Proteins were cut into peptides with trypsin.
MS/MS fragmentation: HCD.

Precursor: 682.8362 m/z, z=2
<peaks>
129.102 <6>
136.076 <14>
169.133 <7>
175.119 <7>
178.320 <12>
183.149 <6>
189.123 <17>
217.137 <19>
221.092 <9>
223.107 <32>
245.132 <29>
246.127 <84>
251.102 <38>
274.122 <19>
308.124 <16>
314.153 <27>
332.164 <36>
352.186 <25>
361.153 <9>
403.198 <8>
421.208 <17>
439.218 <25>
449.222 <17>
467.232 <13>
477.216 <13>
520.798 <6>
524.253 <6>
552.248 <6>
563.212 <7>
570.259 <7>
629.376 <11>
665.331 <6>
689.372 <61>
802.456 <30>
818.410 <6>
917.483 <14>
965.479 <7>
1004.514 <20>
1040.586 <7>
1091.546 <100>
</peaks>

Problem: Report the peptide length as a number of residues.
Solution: Peptide length = 12 residues.

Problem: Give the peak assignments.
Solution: 175.119 y1; 689.372 y6; 802.456 y7; 917.483 y8; 1004.514 y9; 1091.546 y10; 274.122 b2; 361.153 b3; 563.212 b5; 246.127 a2

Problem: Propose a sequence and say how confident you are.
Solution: C[Carbamidomethyl]ISSDLPFAQAR (near certain, 99%)

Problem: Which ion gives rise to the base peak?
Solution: That peak, m/z 1091.546, is y10: the last 10 residues (SSDLPFAQAR), charge 1+.